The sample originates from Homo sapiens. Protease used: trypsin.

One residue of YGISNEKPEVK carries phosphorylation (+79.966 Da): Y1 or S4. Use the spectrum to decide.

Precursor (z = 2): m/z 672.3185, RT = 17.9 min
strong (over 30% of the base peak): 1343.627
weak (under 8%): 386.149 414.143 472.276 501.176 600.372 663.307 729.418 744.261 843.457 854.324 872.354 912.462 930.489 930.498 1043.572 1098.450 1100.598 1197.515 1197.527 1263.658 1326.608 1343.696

Position of the modification: Y1. Written out: Y[Phospho]GISNEKPEVK. Judged by y8 at 930.489, y9 at 1043.572 and y10 at 1100.598, the fit is to Y1 and not to S4.

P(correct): 99%
Explained peaks:
386.15,a3
414.14,b3
472.28,y4
501.18,b4
600.37,y5
663.31,p-H2O++
729.42,y6
744.26,b6
843.46,y7
872.35,b7
930.49,y8
1043.57,y9
1098.45,b9
1100.60,y10
1197.52,b10
1343.63,p